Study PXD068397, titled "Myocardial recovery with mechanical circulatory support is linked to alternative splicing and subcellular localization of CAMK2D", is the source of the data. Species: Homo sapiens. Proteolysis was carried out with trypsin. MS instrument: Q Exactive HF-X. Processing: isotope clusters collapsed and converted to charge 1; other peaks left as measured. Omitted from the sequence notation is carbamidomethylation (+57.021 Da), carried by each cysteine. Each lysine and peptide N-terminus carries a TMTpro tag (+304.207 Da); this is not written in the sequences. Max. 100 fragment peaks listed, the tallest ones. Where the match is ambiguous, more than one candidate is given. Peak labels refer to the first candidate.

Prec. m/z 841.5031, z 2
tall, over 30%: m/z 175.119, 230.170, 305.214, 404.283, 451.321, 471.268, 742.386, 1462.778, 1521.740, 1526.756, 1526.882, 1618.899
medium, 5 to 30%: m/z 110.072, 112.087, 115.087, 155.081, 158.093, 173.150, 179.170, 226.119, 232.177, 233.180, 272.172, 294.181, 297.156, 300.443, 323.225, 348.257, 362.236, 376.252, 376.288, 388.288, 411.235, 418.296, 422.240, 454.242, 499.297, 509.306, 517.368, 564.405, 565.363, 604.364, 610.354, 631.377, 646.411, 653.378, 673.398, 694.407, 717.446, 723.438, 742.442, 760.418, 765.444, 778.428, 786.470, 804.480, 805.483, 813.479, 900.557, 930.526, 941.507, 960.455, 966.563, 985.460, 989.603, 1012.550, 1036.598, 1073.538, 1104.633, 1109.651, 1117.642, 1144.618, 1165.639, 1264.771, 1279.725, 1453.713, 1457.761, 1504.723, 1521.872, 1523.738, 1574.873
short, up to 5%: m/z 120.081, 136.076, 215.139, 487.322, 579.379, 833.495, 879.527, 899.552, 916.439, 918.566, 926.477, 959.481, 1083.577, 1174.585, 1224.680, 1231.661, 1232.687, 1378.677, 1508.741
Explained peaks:
451.321: y1
565.363: y2
694.407: y3
765.444: y4
1036.598: y7
1165.639: y8
404.283: b1
517.368: b2
646.411: b3
717.446: b4
804.480: b5
1117.642: b8
786.470: b5-H2O
899.552: b6-H2O
376.288: a1
305.214: intact tag
805.483: b5 isotope
Rank 1: VLEASIAENK 0.99
Chemical formula: C62[13C]14H130N14[15N]4O23 | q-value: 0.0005 | Protein: Ubiquitin carboxyl-terminal hydrolase 25 (USP25, Q9UHP3) | Protein positions: 132-141 | Neutral mass: 1680.992 Da | Stretches of unproven order: none